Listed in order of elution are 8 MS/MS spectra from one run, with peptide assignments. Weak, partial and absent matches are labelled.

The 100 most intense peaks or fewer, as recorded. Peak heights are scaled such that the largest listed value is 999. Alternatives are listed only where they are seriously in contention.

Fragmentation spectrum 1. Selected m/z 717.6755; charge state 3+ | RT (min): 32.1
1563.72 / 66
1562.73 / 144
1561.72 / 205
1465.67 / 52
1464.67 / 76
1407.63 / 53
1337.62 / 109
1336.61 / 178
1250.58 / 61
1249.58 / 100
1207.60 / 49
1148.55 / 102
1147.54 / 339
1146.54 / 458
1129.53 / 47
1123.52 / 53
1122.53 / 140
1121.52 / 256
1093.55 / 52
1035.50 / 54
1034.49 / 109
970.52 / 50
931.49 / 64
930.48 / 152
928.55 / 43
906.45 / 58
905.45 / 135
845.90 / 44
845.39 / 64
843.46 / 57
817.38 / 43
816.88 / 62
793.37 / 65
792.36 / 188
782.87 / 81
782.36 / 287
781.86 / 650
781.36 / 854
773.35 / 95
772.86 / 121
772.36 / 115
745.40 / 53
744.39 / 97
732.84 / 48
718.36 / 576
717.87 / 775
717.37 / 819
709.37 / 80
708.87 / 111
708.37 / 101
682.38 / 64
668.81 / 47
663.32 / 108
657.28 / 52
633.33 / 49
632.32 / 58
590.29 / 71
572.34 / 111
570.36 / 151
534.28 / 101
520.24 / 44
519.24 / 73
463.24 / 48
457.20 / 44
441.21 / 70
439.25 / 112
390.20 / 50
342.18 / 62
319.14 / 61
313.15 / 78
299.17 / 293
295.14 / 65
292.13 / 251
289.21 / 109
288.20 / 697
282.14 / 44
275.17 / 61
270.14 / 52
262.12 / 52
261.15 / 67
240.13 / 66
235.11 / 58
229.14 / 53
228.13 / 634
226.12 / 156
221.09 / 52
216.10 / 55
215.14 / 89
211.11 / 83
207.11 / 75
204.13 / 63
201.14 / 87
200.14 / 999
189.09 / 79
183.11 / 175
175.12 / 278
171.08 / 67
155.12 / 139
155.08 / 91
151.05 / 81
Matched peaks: 155.08 internal PG; 175.12 y1; 200.14 a2; 201.14 a2 isotope; 207.11 internal AY-CO; 211.11 b2-NH3; 216.10 internal SQ; 221.09 internal YG; 226.12 internal GAP; 228.13 b2; 229.14 b2 isotope; 235.11 internal AY; 282.14 b3-NH3; 292.13 internal AYG; 299.17 b3; 313.15 internal PGAS; 441.21 internal PGASQ; 463.24 y3; 534.28 y4; 590.29 b6; 663.32 y5; 668.81 y11++; 732.84 y13++; 772.36 y14-H2O++; 772.86 y14-NH3++; 773.35 y14-NH3++ isotope; 781.36 y14++; 781.86 y14++ isotope; 782.36 y14++ 2nd isotope; 782.87 y14++ 3rd isotope; 792.36 y6; 793.37 y6 isotope; 816.88 y15++; 817.38 y15++ isotope; 845.39 y16++; 845.90 y16++ isotope; 905.45 y7; 906.45 y7 isotope; 1034.49 y8; 1035.50 y8 isotope; 1121.52 y9; 1122.53 y9 isotope; 1249.58 y10; 1250.58 y10 isotope; 1336.61 y11; 1337.62 y11 isotope; 1464.67 y13; 1465.67 y13 isotope; 1561.72 y14; 1562.73 y14 isotope; 1563.72 y14 2nd isotope
ID: NIAYGAPGASQSEIEEAC(+57.02)KR
Match probability: 75%
Runners-up: something else (25%)

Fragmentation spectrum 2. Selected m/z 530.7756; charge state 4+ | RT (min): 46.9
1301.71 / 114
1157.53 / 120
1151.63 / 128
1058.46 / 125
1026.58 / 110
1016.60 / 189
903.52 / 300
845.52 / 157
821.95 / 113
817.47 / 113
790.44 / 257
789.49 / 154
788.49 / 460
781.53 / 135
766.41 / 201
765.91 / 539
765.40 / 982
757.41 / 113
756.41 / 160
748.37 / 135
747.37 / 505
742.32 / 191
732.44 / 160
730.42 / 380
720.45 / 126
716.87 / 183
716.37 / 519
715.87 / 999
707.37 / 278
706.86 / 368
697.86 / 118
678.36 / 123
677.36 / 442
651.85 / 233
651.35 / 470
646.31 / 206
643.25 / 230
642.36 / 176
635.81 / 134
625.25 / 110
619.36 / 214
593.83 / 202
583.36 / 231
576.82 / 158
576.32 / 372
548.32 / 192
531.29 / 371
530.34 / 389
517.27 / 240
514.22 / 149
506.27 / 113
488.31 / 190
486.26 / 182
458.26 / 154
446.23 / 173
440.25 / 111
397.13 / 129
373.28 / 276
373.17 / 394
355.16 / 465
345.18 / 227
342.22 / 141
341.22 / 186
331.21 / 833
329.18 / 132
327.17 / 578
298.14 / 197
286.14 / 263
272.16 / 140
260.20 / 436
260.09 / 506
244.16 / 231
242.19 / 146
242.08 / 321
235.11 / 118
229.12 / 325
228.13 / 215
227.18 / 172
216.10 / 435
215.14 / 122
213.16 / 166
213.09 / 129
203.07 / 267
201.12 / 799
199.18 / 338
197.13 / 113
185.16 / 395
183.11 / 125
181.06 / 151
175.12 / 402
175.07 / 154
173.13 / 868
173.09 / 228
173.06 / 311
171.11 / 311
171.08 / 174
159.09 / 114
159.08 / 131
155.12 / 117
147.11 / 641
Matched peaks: nothing assigned
ID: unidentified

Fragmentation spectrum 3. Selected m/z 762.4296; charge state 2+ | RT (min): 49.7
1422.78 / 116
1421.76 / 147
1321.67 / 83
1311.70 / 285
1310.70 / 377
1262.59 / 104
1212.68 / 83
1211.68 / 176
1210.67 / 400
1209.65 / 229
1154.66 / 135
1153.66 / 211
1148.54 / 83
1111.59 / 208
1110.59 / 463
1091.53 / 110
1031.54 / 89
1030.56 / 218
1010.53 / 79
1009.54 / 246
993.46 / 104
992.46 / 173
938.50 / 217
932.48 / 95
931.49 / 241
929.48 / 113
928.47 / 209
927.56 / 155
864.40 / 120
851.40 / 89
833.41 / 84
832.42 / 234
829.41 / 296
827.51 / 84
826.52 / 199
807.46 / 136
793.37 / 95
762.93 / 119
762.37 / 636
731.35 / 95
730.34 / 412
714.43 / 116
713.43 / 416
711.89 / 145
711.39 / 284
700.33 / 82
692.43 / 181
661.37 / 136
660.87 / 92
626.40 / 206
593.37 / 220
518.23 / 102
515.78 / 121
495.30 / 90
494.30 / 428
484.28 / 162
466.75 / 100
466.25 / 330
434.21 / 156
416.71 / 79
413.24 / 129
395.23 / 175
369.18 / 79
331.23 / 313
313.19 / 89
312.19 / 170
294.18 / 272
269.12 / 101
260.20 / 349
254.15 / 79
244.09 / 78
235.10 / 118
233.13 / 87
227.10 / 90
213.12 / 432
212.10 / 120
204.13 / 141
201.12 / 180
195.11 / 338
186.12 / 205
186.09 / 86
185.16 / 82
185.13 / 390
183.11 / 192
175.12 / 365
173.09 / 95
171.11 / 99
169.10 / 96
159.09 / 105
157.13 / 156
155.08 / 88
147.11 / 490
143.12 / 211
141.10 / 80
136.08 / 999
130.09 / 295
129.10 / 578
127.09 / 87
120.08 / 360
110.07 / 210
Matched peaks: 157.13 a2; 175.12 y1; 185.13 b2; 313.19 b3; 626.40 y6; 660.87 y13-H2O++; 661.37 y13-H2O++ isotope; 713.43 y7; 714.43 y7 isotope; 826.52 y8; 927.56 y9; 1153.66 y11; 1154.66 y11 isotope; 1210.67 y12; 1211.68 y12 isotope; 1212.68 y12 2nd isotope
ID: LAQGPETISPAAVLR at M+1
Match probability: 85%
Runners-up: something else (15%)
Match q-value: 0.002
Source protein: Protein kinase domain-containing protein (PTTT1_LOCUS25786, A0A8J9T4J0)
Location: 106-120

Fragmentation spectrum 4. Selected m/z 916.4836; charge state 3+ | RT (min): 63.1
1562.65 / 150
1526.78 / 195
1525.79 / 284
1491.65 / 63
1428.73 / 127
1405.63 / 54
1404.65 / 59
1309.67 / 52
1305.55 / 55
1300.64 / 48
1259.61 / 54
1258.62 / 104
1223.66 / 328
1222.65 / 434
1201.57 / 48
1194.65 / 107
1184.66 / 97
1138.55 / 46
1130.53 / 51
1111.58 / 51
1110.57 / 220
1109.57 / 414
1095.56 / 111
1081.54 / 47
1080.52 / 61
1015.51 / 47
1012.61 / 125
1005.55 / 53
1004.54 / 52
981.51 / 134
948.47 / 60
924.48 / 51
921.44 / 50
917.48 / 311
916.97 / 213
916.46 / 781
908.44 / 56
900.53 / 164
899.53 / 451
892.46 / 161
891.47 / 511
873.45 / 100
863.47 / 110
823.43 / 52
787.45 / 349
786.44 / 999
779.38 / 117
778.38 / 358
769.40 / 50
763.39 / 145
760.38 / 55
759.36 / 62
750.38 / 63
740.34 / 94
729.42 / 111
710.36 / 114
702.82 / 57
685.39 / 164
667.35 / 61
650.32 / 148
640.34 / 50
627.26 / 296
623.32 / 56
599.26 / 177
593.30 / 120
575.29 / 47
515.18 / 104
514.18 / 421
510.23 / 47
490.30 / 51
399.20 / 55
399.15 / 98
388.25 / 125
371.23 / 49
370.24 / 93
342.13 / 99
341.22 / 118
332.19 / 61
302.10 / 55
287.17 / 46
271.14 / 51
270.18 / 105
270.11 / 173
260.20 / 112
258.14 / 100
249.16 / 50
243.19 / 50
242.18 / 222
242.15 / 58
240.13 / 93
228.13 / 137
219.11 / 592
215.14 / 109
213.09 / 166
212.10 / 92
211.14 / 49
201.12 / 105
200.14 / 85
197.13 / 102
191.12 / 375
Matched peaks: 191.12 a2; 197.13 internal LT-H2O; 200.14 internal NL-CO; 211.14 internal LP; 213.09 internal PD; 215.14 internal LT; 219.11 b2; 228.13 internal NL; 242.15 internal QL; 242.18 y2-H2O; 243.19 y2-H2O isotope; 260.20 y2; 302.10 internal ED(+57.02); 332.19 b3; 342.13 internal PDE; 370.24 y3-H2O; 371.23 y3-NH3; 388.25 y3; 399.20 internal IGNN; 514.18 internal PDED(+57.02); 515.18 internal PDED(+57.02) isotope; 593.30 internal PGSHLT; 627.26 internal PDED(+57.02)L; 710.36 b7; 729.42 y6; 740.34 internal PDED(+57.02)LI; 763.39 y13++; 786.44 y7; 787.45 y7 isotope; 823.43 b8; 899.53 y8; 900.53 y8 isotope; 924.48 b9; 981.51 b10; 1012.61 y9; 1109.57 b11; 1110.57 b11 isotope; 1111.58 b11 2nd isotope; 1184.66 y10; 1194.65 a12; 1222.65 b12; 1223.66 b12 isotope; 1428.73 y12; 1525.79 y13; 1526.78 y13 isotope
ID: AFLPGSHLTGQLPDED(+57.02)LIGNNLQLK
Match probability: 45%
Runners-up: AFLPGSHLTGQLPD(+57.02)EDLIGNNLQLK (15%); AFLPGSHLTGQLPDE(+57.02)DLIGNNLQLK (15%); something else (25%)
The doubt is over which residue is modified.

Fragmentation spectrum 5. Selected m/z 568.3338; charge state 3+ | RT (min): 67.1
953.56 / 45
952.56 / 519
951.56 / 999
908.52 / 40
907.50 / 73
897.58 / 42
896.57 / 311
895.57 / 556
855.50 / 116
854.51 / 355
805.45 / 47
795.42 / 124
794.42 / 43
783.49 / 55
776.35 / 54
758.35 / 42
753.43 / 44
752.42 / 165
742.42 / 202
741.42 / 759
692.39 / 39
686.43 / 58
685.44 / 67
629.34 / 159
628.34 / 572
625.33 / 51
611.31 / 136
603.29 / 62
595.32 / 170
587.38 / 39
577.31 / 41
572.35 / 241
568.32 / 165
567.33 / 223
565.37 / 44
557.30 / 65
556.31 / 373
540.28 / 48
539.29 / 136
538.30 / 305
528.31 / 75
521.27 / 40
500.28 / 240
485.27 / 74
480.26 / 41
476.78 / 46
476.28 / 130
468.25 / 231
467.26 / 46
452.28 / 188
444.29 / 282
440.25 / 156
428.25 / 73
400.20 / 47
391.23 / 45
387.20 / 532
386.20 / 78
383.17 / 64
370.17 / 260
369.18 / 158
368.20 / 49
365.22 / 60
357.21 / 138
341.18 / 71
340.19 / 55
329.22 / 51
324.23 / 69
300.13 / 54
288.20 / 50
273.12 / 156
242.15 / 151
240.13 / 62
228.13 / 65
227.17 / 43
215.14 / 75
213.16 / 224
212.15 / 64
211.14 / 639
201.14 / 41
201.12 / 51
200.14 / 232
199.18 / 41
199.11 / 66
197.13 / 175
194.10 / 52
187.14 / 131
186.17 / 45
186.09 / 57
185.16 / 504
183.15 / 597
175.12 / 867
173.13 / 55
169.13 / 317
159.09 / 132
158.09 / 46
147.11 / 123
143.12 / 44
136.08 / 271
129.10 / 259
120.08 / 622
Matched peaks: nothing assigned
ID: unknown

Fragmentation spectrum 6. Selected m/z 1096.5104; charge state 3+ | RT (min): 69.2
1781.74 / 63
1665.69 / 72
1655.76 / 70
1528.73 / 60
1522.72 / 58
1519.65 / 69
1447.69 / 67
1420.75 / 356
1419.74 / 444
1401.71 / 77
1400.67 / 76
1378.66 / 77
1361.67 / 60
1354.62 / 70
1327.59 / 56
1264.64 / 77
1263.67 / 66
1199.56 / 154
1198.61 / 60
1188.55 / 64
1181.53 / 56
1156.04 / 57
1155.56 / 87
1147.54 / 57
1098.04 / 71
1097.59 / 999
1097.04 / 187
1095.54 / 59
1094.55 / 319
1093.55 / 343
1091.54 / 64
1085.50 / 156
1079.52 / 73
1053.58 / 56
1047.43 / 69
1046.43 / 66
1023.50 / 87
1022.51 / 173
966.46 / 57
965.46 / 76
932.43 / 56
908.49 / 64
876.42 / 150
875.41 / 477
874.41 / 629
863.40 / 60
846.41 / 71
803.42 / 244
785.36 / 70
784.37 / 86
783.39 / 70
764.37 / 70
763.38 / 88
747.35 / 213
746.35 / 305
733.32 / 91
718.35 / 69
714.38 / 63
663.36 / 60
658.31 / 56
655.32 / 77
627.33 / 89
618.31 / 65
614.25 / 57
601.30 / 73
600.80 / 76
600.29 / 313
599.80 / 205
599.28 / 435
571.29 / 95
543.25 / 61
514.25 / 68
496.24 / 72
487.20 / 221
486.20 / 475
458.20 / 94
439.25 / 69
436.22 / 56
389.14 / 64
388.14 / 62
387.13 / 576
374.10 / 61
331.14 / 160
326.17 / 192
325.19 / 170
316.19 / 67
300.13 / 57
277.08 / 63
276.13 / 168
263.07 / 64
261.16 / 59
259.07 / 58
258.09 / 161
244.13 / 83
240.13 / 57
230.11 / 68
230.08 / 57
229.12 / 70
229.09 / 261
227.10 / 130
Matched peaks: 258.09 b2; 325.19 internal PNL; 326.17 internal PEV; 331.14 internal LC(+57.02)G; 387.13 b3; 388.14 b3 isotope; 439.25 internal PEVL; 458.20 a4; 486.20 b4; 487.20 b4 isotope; 571.29 a5; 599.28 b5; 655.32 y11-H2O++; 714.38 internal PEVLFQ; 746.35 b6; 747.35 b6 isotope; 783.39 y6; 874.41 b7; 875.41 b7 isotope; 876.42 b7 2nd isotope; 1085.50 b9; 1528.73 b13
ID: C(+57.02)PEVLFQPNLC(+57.02)GLEMDGIAD(+57.02)STFQTIM(+15.99)K
Match probability: 30%
Runners-up: something else (70%)

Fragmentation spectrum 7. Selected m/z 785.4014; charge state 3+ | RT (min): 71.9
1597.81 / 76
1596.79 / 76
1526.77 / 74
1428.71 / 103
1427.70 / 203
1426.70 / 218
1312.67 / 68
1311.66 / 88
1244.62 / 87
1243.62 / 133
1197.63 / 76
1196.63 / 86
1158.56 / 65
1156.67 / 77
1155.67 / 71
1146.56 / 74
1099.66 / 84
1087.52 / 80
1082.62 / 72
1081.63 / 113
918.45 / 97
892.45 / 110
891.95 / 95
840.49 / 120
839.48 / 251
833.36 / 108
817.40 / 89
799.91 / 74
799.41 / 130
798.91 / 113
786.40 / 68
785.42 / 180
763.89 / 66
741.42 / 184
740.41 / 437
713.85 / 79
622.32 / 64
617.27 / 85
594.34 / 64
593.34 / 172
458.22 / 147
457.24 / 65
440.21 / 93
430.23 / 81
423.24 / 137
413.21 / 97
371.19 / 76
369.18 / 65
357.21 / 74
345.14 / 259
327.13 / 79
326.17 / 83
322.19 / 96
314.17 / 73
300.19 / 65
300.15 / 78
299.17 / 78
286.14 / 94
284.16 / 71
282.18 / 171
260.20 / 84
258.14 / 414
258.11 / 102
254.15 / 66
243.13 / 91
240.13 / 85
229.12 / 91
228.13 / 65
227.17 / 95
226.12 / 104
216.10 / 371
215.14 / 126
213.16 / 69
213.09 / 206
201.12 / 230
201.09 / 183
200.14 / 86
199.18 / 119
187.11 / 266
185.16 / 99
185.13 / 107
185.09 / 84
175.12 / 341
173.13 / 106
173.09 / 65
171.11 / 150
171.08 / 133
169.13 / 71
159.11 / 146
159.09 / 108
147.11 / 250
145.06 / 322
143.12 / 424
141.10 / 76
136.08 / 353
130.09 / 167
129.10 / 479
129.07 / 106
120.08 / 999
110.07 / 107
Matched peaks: 120.08 F immonium; 145.06 b2; 175.12 y1; 216.10 b3; 240.13 internal SVA-H2O; 258.11 internal GAE; 258.14 internal SVA; 282.18 internal LSV-H2O; 286.14 internal AVD; 300.19 internal LSV; 314.17 internal AEL; 322.19 y2; 327.13 b4-H2O; 345.14 b4; 357.21 internal SVAV; 371.19 internal GAEL; 423.24 y3; 430.23 a5; 440.21 b5-H2O; 457.24 internal DNKV; 458.22 b5; 593.34 y5; 594.34 y5 isotope; 713.85 y12++; 740.41 y6; 798.91 y14++; 839.48 y7; 840.49 y7 isotope; 891.95 y16++; 892.45 y16++ isotope; 1081.63 y9; 1082.62 y9 isotope; 1196.63 y10; 1197.63 y10 isotope; 1311.66 y11; 1312.67 y11 isotope; 1426.70 y12; 1427.70 y12 isotope; 1428.71 y12 2nd isotope; 1596.79 y14
ID: SGAELLSVAVDDDNKVFGITFR at M+1
Match probability: 90%
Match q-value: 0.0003
Source protein: Peptidase M16C associated domain-containing protein (PHATRDRAFT_232, B7FSD7)
Location: 24-45

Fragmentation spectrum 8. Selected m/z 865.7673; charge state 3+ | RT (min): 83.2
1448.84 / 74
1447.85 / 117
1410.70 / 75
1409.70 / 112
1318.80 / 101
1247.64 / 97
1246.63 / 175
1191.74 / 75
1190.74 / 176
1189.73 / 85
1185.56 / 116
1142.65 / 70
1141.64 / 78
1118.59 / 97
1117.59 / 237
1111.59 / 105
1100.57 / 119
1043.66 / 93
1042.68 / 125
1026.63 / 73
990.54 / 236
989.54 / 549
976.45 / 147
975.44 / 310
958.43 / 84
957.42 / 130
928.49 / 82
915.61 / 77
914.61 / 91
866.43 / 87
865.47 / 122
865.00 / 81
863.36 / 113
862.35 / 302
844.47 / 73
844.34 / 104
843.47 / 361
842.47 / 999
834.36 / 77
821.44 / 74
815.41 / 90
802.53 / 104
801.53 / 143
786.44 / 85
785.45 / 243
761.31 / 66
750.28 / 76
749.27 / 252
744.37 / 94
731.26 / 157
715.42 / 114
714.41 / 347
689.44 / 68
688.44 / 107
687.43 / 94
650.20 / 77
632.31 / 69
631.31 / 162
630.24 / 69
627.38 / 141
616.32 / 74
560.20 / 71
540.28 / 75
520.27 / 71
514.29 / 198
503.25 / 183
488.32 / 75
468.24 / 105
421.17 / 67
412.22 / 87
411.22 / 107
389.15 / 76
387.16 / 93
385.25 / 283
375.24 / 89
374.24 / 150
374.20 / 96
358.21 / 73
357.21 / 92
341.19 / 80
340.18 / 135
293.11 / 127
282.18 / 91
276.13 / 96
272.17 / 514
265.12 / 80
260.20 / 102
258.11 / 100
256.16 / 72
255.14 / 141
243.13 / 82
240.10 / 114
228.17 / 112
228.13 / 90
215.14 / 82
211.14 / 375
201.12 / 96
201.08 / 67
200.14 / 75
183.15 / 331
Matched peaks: 183.15 internal LP-CO; 201.12 internal SI; 211.14 internal LP; 215.14 internal IE-CO; 240.10 internal EQ-H2O; 243.13 internal IE; 255.14 y2-NH3; 258.11 internal EQ; 265.12 internal YE-CO; 272.17 y2; 276.13 internal QF; 293.11 internal YE; 340.18 internal EIP; 374.20 internal PLY; 385.25 y3; 389.15 internal C(+57.02)EV; 421.17 internal YEQ; 503.25 internal PLYE; 514.29 y4; 627.38 y5; 650.20 b6; 714.41 y6; 715.42 y6 isotope; 731.26 b7-H2O; 749.27 b7; 750.28 b7 isotope; 785.45 y7; 786.44 y7 isotope; 834.36 a8; 842.47 y8; 843.47 y8 isotope; 844.34 b8-H2O; 844.47 y8 2nd isotope; 862.35 b8; 863.36 b8 isotope; 957.42 b9-H2O; 958.43 b9-H2O isotope; 975.44 b9; 976.45 b9 isotope; 989.54 y9; 990.54 y9 isotope; 1100.57 y10-NH3; 1117.59 y10; 1118.59 y10 isotope; 1246.63 y11; 1247.64 y11 isotope; 1409.70 y12; 1410.70 y12 isotope
ID: TGSDC(+57.02)EVILPLYEQFGASIEIPR at M+1
Match probability: 99%
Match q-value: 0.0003
Source protein: Glutamine amidotransferase type-2 domain-containing protein (PTTT1_LOCUS26511, A0A8J9TNN8)
Location: 105-127

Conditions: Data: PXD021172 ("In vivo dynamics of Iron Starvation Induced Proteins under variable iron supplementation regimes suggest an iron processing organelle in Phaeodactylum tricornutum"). The material is from Phaeodactylum tricornutum. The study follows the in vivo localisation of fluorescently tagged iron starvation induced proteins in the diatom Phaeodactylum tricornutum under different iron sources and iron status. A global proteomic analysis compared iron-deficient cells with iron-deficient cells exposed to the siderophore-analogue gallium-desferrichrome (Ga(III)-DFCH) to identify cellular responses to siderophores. The sample: material: cells. The peptides result from digestion with trypsin. Acquisition was done on Q Exactive Plus.